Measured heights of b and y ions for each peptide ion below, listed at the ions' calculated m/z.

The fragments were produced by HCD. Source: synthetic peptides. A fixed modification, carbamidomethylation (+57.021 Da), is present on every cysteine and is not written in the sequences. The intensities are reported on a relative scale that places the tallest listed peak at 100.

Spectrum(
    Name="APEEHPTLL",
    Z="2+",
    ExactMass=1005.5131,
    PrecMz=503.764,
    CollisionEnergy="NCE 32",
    peak_list={132.102: (60, "y1"), 169.097: (30, "b2"), 245.186: (57, "y2"), 298.140: (5, "b3"), 346.234: (5, "y3"), 381.674: (29, "b7++"), 427.182: (6, "b4"), 438.217: (6, "b8++"), 443.286: (61, "y4"), 468.245: (100, "y8++"), 564.241: (58, "b5"), 580.345: (11, "y5"), 709.388: (11, "y6"), 762.342: (35, "b7"), 838.430: (47, "y7"), 875.426: (20, "b8"), 935.483: (26, "y8")}
)

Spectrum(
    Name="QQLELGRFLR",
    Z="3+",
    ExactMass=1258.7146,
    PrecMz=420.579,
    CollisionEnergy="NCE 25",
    peak_list={175.119: (3, "y1"), 257.124: (3, "b2"), 324.701: (31, "y5++"), 381.243: (60, "y6++"), 435.271: (2, "y3"), 445.764: (71, "y7++"), 502.306: (100, "y8++"), 566.335: (9, "y9++")}
)

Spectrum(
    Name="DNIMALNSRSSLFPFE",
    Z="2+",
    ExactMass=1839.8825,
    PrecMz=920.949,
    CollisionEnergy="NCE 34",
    peak_list={148.060: (5, "y1"), 230.077: (49, "b2"), 295.129: (41, "y2"), 343.161: (29, "b3"), 392.182: (100, "y3"), 474.202: (5, "b4"), 539.250: (17, "y4"), 545.239: (5, "b5"), 658.323: (2, "b6"), 847.422: (2, "b15++"), 982.499: (2, "y8"), 1015.499: (2, "b9"), 1069.531: (5, "y9"), 1102.531: (2, "b10"), 1183.574: (9, "y10"), 1189.563: (5, "b11"), 1296.658: (7, "y11"), 1302.647: (11, "b12"), 1367.695: (8, "y12"), 1449.715: (20, "b13"), 1498.736: (3, "y13")}
)

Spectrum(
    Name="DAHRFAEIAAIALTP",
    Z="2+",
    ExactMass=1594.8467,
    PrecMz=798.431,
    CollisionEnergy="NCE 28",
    peak_list={116.071: (8, "y1"), 217.118: (14, "y2"), 470.735: (3, "b8++"), 480.231: (1, "b4"), 506.254: (23, "b9++"), 541.773: (94, "b10++"), 598.315: (62, "b11++"), 633.833: (100, "b12++"), 690.375: (14, "b13++"), 698.337: (1, "b6"), 740.899: (34, "b14++"), 827.379: (2, "b7"), 940.464: (4, "b8"), 1011.501: (4, "b9"), 1082.538: (13, "b10"), 1195.622: (9, "b11"), 1266.659: (9, "b12"), 1379.743: (9, "b13")}
)

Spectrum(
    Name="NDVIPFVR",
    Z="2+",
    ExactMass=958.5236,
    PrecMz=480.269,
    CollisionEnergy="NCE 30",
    peak_list={175.119: (7, "y1"), 230.077: (39, "b2"), 259.658: (7, "y4++"), 274.187: (2, "y2"), 329.146: (46, "b3"), 421.256: (2, "y3"), 518.309: (100, "y4"), 631.393: (41, "y5"), 730.461: (26, "y6"), 845.488: (10, "y7")}
)

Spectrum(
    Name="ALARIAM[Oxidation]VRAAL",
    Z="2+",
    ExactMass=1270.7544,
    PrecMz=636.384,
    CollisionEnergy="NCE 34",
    peak_list={132.102: (25, "y1"), 185.128: (100, "b2"), 203.139: (25, "y2"), 412.267: (50, "b4"), 499.800: (75, "b9++"), 525.351: (25, "b5"), 529.346: (50, "y5"), 596.388: (50, "b6"), 743.423: (25, "b7"), 747.418: (50, "y7"), 860.502: (50, "y8")}
)

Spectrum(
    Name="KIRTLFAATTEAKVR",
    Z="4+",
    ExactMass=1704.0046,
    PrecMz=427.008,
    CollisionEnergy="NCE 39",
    peak_list={175.119: (60, "y1"), 201.645: (3, "y3++"), 237.163: (15, "y4++"), 250.171: (2, "b4++"), 274.187: (56, "y2"), 301.685: (3, "y5++"), 306.713: (4, "b5++"), 352.208: (15, "y6++"), 380.247: (6, "b6++"), 398.287: (2, "b3"), 402.282: (54, "y3"), 402.732: (13, "y7++"), 415.766: (16, "b7++"), 438.251: (7, "y8++"), 451.285: (9, "b8++"), 473.319: (100, "y4"), 473.769: (4, "y9++"), 499.335: (4, "b4"), 602.362: (64, "y5"), 612.419: (7, "b5"), 703.410: (48, "y6"), 759.488: (7, "b6"), 804.457: (21, "y7"), 830.525: (10, "b7"), 875.495: (11, "y8"), 901.562: (6, "b8"), 946.532: (3, "y9")}
)

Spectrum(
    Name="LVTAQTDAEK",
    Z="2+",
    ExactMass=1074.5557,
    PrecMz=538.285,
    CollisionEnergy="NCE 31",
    peak_list={147.113: (3, "y1"), 213.160: (35, "b2"), 276.155: (1, "y2"), 314.207: (6, "b3"), 346.167: (2, "y6++"), 347.193: (5, "y3"), 381.685: (1, "y7++"), 432.209: (6, "y8++"), 462.219: (4, "y4"), 563.267: (11, "y5"), 691.326: (18, "y6"), 762.363: (19, "y7"), 863.411: (100, "y8"), 962.479: (7, "y9")}
)